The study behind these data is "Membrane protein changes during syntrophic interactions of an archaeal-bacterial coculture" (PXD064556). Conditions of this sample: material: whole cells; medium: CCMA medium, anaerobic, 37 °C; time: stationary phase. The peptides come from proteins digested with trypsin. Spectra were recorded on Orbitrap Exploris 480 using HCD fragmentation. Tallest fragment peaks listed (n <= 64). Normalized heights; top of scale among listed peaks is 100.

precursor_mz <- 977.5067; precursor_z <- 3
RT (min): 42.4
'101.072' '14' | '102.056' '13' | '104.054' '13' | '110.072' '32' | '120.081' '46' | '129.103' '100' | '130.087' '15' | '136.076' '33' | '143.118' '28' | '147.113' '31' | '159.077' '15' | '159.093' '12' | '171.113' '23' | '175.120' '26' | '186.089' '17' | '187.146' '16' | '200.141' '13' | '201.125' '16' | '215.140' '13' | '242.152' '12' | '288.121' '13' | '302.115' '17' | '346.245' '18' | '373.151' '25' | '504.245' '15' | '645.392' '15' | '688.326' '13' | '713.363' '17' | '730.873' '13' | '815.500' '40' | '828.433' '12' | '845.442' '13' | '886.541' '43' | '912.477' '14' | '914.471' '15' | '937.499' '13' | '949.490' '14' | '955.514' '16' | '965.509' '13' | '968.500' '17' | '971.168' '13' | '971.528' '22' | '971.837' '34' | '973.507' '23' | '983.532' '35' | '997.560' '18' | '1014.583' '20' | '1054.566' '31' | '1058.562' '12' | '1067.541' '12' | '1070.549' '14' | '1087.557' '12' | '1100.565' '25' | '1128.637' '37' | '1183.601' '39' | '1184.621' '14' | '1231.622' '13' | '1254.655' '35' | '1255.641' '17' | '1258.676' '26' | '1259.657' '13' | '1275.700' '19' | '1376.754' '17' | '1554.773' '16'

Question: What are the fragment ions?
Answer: y1 147.113 | y3 346.245 | y6 645.392 | y8 815.500 | y9 886.541 | y10 1014.583 | y11 1128.637 | y12 1275.700 | y13 1376.754 | b2 302.115 | b3 373.151 | b8 983.532 | b9 1054.566 | b10 1183.601 | b11 1254.655 | b13^2 713.363 | b14 1554.773 | y1-H2O 129.103 | y1-NH3 130.087 | y10-NH3 997.560 | y12-NH3 1258.676 | b8-H2O 965.509 | p-NH3^3 971.837 | internal-GL-CO 143.118 | internal-GL 171.113 | internal-AN 186.089 | internal-AK 200.141 | internal-AGL 242.152 | internal-GET 288.121 | imm Q 101.072 | imm E 102.056 | imm F 120.081 | imm W 159.093

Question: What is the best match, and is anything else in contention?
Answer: DWAIIRDIAEANGETFNQAGLEAVAKK [very high, 99%]

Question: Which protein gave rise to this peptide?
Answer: Phosphonate ABC transporter, periplasmic phosphonate-binding protein, putative (DVU_1937, Q72AQ5, Nitratidesulfovibrio vulgaris), residues 301 to 327.

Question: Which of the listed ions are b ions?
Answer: b2, b3, b8, b9, b10, b11, b13 and b14.

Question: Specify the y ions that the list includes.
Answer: y1, y3, y6, y8, y9, y10, y11, y12 and y13.